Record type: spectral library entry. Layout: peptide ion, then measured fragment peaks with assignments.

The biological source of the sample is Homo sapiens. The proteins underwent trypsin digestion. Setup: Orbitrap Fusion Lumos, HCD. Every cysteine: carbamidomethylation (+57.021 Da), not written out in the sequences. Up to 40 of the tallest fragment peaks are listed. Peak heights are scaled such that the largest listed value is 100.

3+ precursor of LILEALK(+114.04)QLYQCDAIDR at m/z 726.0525
• 175.118,24 y1
• 178.205,53
• 178.225,100
• 199.180,88 a2
• 201.123,13
• 212.103,15
• 227.176,52 b2
• 235.144,16
• 243.133,15 internal-LE
• 290.146,11 y2
• 300.156,14 internal-DAI
• 314.170,19 internal-LEA
• 403.228,12 y3
• 427.262,26
• 474.268,23 y4
• 486.304,57
• 538.300,12
• 589.298,26 y5
• 599.391,13
• 712.472,19
• 749.324,49 y6
• 762.368,28 y11^2
• 818.904,23 y12^2
• 839.502,11
• 854.430,16 y13^2
• 877.383,47 y7
• 878.405,20
• 882.572,15
• 918.475,17
• 918.957,16 y14^2
• 975.493,34 y15^2
• 976.012,24
• 997.510,12
• 1040.450,80 y8
• 1114.529,25
• 1153.531,57 y9
• 1281.590,61 y10
• 1323.092,11
• 1335.814,19
• 1523.740,15 y11
Posterior probability: 99%

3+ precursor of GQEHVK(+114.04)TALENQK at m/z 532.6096
• 133.976,7
• 141.102,7
• 147.112,9 y1
• 148.983,6
• 178.219,100
• 186.088,14 b2
• 222.026,7
• 287.812,7
• 289.162,10
• 303.294,8
• 360.176,10
• 368.695,9
• 389.218,12 y3
• 469.246,11
• 510.268,11
• 514.521,22
• 514.764,9 y8-NH3^2
• 518.259,21 y4
• 520.937,16
• 523.776,12
• 528.770,12
• 551.257,14 b5
• 553.289,62
• 586.973,57
• 587.300,18
• 631.340,44 y5
• 666.680,17
• 702.383,33 y6
• 705.875,10 y11^2
• 803.420,34 y7
• 1344.235,9
• 1561.905,10
Posterior probability: 99%

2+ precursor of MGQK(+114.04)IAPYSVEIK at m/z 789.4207
• 144.360,8
• 147.113,9 y1
• 165.044,8
• 178.215,100
• 260.196,14 y2
• 273.306,8
• 317.124,12 b3
• 334.153,13
• 389.236,12 y3
• 559.264,23 b4
• 647.300,19
• 672.350,20 b5
• 732.401,14
• 743.387,20 b6
• 835.457,71 y7
• 906.494,92 y8
• 1019.578,49 y9
• 1020.563,10
• 1072.607,12
• 1261.714,21 y10
Posterior probability: 99%